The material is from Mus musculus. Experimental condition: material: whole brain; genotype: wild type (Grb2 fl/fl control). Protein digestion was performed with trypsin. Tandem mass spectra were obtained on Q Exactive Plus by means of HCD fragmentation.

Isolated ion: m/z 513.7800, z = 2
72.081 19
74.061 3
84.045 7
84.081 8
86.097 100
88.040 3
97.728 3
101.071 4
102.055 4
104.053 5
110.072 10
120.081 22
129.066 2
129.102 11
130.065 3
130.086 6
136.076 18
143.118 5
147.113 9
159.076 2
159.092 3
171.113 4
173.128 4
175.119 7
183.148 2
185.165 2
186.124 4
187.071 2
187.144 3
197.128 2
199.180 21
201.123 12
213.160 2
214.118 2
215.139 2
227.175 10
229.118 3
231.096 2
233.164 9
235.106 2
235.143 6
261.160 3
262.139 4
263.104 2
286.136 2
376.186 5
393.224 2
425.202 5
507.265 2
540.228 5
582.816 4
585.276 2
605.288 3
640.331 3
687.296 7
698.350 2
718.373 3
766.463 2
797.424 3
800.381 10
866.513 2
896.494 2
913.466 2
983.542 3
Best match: LLLFDYDK
Match probability: 0.99
Modifications: none | Calculated mass: 1025.5433 Da | Error: +2.0 ppm | Explained intensity: 62% | Bonds covered: 7 of 7 | Protein: Ubiquitin-like modifier-activating enzyme 5 (Uba5, Q8VE47) | Protein positions: 98-105 | Taxon: Mus musculus | Order not fixed by the main ion series: none
Peak labels:
86.10 → L/I immonium
120.08 → F immonium
199.18 → a2
136.08 → Y immonium
129.10 → y1-H2O
227.18 → b2
800.38 → y6
233.16 → int LF-CO
147.11 → y1
84.08 → K-NH3 immonium
687.30 → y5
130.09 → y1-NH3
425.20 → y3
376.19 → int LFD
540.23 → y4
262.14 → y2
261.16 → int LF
88.04 → D immonium
263.10 → int FD
913.47 → y7
235.11 → int FD-CO